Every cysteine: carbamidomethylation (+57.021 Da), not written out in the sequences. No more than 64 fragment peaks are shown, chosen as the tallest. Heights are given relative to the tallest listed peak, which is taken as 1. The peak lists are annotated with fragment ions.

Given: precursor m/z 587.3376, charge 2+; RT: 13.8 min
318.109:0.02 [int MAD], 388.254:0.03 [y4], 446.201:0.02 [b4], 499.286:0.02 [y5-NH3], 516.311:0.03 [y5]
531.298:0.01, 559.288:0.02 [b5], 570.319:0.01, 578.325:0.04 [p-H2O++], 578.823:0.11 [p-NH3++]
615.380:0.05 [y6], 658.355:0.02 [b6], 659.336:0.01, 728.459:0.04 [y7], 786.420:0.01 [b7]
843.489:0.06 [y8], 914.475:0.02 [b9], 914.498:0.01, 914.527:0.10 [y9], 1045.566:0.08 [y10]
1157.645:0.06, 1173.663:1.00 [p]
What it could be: {"KMADIVQAGLK": "near certain, 99%"}
Modifications: none | Formula: C51H92N14O15S | Theoretical neutral mass: 1172.6587 Da | Precursor error: +1.6 ppm | Source protein: Uncharacterized protein (Amuc_1411, B2UKW1) | Location: 53-63 | Species: Akkermansia muciniphila | Order taken from the database: A8-G9, L10-K11

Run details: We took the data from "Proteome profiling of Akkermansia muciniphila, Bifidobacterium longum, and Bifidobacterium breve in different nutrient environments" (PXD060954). Derived from Akkermansia muciniphila ATCC BAA-835. Cell pellets lysed in 8 M urea, reduced, FASP alkylation and trypsin digestion, C18 ZipTip desalting; nanoElute C18 (25 cm Aurora) separation on a timsTOF Pro in positive DDA-PASEF mode; spectral counting (NSAF) quantification. Recorded for this sample: strain: ATCC BAA-835; treatment: monoculture; medium: BHI base medium; material: cell pellet; time: 24 h. The protease used was trypsin. Mass spectrometer: timsTOF Pro.